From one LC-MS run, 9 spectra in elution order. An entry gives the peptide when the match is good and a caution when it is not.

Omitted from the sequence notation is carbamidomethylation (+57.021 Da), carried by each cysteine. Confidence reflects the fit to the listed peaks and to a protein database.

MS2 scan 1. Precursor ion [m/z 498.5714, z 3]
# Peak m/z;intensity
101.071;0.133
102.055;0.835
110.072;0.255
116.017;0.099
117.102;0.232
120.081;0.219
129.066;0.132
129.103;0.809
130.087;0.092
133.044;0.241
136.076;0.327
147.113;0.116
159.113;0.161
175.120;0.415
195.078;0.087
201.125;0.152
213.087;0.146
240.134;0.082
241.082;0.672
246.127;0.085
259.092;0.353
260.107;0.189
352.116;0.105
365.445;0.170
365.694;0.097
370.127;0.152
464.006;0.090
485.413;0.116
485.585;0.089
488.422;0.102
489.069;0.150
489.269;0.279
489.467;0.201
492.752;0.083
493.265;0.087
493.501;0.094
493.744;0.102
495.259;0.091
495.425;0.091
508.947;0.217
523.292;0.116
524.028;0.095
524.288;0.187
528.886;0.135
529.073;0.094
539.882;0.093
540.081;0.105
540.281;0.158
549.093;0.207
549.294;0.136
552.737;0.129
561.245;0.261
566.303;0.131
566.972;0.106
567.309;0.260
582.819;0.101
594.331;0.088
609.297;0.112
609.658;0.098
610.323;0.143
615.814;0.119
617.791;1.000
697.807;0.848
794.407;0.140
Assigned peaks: none made
Potential peptides: no reliable match

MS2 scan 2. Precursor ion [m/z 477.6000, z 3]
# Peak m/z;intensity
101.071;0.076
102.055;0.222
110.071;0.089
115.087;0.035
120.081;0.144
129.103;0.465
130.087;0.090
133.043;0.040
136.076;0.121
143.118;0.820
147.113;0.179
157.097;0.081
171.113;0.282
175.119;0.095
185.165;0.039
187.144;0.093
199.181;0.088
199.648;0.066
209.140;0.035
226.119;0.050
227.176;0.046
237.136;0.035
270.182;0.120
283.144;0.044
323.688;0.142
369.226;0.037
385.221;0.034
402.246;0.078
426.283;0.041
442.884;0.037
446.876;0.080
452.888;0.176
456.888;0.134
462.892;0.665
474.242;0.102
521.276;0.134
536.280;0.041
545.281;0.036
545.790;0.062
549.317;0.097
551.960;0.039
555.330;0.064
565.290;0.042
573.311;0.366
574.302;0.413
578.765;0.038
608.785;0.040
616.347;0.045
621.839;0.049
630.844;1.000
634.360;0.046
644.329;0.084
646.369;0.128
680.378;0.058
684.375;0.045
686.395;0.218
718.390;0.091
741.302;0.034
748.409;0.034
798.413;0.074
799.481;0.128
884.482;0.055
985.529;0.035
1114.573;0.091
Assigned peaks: 147.113: y1 | 545.790: y9 2+ | 574.302: y10 2+ | 630.844: y11 2+ | 680.378: y12 2+ | 171.113: b2 | 129.103: y1-H2O | 130.087: y1-NH3 | 621.839: y11-H2O 2+ | 143.118: a2 | 385.221: internal VRE | 426.283: internal GLVR | 102.055: imm. E
Potential peptides: {"AVLGLVRESETEK": 0.90}
Further peaks fit a co-eluting peptide: GVLIVNNAR, charge 2, m/z 478.29; its peaks: 157.097: b2 | 175.119: y1 | 270.182: b3 | 474.242: y4 | 573.311: y5 | 686.395: y6 | 799.481: y7

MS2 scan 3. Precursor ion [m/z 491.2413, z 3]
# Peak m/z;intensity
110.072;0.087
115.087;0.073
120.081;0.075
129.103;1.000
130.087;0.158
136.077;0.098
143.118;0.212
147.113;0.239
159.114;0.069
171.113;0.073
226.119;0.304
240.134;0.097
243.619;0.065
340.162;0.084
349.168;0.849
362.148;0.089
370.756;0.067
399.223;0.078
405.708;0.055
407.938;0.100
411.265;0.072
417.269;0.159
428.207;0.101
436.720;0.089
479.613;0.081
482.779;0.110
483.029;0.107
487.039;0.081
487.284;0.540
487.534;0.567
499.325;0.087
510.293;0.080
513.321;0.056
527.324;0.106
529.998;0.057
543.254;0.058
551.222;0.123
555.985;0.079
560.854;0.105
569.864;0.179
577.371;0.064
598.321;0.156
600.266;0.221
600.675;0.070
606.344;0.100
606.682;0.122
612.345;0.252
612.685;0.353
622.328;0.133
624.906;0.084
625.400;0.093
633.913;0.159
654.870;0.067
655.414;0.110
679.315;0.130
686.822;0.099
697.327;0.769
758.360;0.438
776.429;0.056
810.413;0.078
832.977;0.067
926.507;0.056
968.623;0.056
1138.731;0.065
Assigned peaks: none made
Potential peptides: none found

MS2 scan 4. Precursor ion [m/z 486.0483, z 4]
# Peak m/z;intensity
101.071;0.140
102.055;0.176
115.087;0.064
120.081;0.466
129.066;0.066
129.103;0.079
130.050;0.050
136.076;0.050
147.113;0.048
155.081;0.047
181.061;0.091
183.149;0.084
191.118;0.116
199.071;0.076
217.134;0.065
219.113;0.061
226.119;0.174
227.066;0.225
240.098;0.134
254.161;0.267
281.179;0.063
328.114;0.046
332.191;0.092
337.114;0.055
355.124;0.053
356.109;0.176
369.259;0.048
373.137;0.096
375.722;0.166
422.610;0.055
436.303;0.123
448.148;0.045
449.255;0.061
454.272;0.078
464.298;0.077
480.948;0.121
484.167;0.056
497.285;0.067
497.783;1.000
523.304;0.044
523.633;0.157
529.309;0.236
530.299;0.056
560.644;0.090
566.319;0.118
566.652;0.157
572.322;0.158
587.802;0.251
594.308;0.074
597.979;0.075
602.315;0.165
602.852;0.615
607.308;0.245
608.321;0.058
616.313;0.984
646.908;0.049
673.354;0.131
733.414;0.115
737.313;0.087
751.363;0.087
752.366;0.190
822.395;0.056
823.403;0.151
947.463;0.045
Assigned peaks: none made
Potential peptides: no confident match

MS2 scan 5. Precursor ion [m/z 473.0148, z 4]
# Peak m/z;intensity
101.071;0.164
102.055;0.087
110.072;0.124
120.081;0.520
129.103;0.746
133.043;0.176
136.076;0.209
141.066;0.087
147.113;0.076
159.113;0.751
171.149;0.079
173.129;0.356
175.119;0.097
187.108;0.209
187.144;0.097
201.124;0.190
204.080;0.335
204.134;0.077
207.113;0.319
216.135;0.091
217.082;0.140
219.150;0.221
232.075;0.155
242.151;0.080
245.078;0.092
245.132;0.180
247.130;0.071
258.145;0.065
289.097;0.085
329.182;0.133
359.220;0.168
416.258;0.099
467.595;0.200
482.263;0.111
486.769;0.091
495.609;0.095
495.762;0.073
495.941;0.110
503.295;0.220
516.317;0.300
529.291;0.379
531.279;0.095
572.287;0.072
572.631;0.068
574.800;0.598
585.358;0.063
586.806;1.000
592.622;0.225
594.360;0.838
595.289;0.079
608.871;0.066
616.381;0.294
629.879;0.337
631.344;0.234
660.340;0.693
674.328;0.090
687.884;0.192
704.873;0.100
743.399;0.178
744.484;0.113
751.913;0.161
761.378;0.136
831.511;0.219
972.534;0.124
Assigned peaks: 147.113: y1 | 159.113: y2 2+ | 631.344: y11 2+ | 687.884: y12 2+ | 201.124: b2 | 258.145: b5 2+ | 129.103: y1-H2O | 173.129: a2 | 102.055: imm. E
Potential peptides: {"TVAKDLSRSLSPTSEK[Acetyl]K": 0.35}
Further peaks fit a co-eluting peptide: CAGVTVSKLTLNR, charge 3, m/z 473.60; its peaks: 175.119: y1 | 232.075: b2 | 289.097: b3 | 503.295: y4 | 616.381: y5 | 831.511: y7

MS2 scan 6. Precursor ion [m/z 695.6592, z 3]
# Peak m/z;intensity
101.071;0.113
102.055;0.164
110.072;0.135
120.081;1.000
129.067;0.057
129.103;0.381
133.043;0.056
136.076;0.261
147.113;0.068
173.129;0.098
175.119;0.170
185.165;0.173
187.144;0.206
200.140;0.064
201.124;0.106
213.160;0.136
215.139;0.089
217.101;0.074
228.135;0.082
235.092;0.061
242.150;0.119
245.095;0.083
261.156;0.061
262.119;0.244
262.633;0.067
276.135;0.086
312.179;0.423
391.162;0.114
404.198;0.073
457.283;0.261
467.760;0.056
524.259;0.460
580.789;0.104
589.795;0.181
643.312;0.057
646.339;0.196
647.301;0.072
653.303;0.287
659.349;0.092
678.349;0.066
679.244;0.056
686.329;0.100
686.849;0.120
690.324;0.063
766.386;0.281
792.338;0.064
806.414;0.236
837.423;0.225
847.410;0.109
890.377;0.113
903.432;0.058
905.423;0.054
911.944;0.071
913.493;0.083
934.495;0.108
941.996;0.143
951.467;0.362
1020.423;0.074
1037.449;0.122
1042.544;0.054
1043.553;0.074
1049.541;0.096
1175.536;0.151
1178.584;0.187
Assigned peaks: none made
Potential peptides: not identified
Seems to contain ions of: FNECQLNNLNALEPDHR, charge 3, m/z 695.33; its peaks: 175.119: y1 | 262.119: b2 | 312.179: y2 | 391.162: b3 | 524.259: y4 | 653.303: y5 | 766.386: y6 | 792.338: b6 | 837.423: y7 | 951.467: y8 | 1020.423: b8 | 1178.584: y10

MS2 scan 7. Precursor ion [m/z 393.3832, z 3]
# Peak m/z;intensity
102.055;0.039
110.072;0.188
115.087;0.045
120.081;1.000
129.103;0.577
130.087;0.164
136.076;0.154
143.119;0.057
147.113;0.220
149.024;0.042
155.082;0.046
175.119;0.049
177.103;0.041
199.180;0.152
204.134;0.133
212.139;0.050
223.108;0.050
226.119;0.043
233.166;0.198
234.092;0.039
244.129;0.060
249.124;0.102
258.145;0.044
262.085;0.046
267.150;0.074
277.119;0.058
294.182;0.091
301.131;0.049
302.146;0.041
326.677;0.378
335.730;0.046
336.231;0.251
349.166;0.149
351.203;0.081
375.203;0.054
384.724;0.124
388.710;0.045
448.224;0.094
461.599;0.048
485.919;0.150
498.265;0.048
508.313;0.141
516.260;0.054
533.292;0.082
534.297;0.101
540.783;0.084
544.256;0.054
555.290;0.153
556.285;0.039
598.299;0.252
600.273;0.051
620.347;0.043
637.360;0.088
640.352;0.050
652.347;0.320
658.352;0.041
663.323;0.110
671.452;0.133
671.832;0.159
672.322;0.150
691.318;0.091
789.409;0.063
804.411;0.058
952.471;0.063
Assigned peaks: none made
Potential peptides: none found
Seems to contain ions of: ILFDKYHPGFFGK, charge 4, m/z 392.96; its peaks: 147.113: y1 | 204.134: y2 | 351.203: y3 | 555.290: y5 | 652.347: y6 | 789.409: y7 | 952.471: y8

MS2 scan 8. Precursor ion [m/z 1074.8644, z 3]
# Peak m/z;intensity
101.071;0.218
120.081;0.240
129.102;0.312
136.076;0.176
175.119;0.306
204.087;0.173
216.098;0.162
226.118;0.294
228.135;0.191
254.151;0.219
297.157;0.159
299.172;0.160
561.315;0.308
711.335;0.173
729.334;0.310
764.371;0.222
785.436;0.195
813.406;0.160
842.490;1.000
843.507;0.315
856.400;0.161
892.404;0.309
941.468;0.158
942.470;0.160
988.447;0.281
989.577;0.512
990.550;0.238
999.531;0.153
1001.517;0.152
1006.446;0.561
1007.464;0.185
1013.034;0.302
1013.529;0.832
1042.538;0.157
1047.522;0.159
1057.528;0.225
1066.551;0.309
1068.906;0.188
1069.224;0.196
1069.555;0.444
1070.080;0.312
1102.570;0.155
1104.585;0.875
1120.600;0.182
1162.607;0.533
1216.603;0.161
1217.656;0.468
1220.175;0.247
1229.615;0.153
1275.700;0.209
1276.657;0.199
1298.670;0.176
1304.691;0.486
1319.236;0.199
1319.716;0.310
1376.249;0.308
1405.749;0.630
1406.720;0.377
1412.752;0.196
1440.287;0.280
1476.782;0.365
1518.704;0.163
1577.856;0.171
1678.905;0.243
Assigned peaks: none made
Potential peptides: no peptide assigned

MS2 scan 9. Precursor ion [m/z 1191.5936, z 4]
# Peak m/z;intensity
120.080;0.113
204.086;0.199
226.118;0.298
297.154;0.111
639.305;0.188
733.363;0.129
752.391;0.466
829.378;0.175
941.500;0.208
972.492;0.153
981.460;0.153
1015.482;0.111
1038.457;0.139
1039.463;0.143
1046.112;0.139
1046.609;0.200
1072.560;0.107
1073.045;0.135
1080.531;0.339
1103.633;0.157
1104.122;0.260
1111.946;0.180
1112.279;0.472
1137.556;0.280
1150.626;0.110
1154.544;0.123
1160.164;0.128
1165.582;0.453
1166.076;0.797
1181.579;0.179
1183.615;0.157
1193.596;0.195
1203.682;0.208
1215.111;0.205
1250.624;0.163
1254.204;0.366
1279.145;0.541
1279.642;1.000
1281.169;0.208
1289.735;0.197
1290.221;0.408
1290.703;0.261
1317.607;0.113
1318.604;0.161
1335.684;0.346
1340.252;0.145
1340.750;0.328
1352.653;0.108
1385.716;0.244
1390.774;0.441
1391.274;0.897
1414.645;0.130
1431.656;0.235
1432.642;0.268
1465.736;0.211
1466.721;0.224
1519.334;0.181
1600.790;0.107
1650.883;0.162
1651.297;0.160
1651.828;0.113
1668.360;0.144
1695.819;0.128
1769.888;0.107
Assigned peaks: none made
Potential peptides: unidentified

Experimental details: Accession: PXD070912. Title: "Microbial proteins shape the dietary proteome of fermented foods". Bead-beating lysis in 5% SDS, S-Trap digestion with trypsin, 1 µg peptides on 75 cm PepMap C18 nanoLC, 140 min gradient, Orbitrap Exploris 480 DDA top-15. Sample details: material: tempeh; extract: SDS lysate, S-Trap tryptic peptides. Proteins were proteolysed with trypsin. Mass spectrometer Orbitrap Exploris 480, fragmentation HCD.